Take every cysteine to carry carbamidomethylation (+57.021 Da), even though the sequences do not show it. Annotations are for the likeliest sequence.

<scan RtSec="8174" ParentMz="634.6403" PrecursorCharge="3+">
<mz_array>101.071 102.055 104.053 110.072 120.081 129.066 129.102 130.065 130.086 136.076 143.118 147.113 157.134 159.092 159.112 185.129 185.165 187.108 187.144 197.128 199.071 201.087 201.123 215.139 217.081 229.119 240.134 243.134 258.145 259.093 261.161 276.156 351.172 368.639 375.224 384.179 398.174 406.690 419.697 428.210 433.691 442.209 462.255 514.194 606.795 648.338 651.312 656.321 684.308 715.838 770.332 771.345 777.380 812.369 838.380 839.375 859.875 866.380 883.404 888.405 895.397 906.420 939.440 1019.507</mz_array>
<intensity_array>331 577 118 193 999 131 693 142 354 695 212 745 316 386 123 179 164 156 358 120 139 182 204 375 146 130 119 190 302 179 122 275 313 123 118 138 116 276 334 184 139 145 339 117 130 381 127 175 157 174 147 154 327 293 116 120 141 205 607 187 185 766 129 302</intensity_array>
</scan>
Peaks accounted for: y1 = 147.113 | y2 = 276.156 | y3 = 375.224 | y4 = 462.255 | y5 = 648.338 | y6 = 777.380 | y7 = 906.420 | y8 = 1019.507 | b6 = 684.308 | b7 = 812.369 | b7^2+ = 406.690 | b8 = 883.404 | b8^2+ = 442.209 | y1-H2O = 129.102 | y1-NH3 = 130.086 | y7-H2O = 888.405 | b7-NH3^2+ = 398.174 | b8-NH3 = 866.380 | b8-NH3^2+ = 433.691 | a2 = 143.118 | a3 = 258.145 | int. AI-CO = 157.134 | int. SV-CO = 159.112 | int. AI = 185.129 | int. SV = 187.108 | int. VE-CO = 201.123 | int. IE-CO = 215.139 | int. VE = 229.119 | int. IE = 243.134 | int. EE = 259.093 | immonium Q = 101.071 | immonium E = 102.055 | immonium H = 110.072 | immonium F = 120.081 | immonium W = 159.092
Peptide candidates:
1. LGDHFNQAIEEWSVEK (0.99)
Chemical formula: C85H124N22O28 | Backbone bonds with an ion: 10 of 15 | Protein match: Transient receptor potential cation channel subfamily M member 7 (TRPM7, Q96QT4) | Protein positions: 67-82 | Organism: Homo sapiens | Neutral mass: 1900.899 Da

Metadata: Biological source: Homo sapiens. Experimental condition: material: colorectal tissue, microdissected cells (FFPE); clinical group: adenoma. The digesting enzyme was trypsin. Fragmented using HCD.